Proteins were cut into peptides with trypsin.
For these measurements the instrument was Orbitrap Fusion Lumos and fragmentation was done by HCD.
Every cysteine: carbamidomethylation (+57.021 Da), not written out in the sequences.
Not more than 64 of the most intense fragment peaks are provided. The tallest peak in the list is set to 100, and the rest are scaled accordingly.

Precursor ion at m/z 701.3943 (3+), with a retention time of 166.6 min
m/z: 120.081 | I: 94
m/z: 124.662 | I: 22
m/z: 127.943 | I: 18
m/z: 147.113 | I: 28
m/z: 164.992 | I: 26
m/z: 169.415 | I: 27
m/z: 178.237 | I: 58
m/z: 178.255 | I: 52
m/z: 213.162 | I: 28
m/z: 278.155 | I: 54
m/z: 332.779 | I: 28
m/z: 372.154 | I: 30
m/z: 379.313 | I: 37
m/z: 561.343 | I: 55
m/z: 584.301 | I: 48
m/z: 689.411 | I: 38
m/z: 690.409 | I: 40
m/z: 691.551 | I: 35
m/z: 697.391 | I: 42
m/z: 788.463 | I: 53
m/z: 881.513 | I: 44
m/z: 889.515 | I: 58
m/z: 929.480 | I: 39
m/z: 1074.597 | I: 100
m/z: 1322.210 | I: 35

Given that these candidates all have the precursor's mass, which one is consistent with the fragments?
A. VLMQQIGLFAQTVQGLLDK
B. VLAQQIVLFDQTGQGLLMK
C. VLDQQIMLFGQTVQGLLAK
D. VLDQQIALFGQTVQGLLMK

D

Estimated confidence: very high
Peak labels:
ion	m/z
y1	147.113
y2	278.155
y5	561.343
y6	689.411
y7	788.463
y8	889.515
y10	1074.597
b2	213.162
b5	584.301
b6	697.391
b8	881.513
internal DQQ	372.154
F immonium	120.081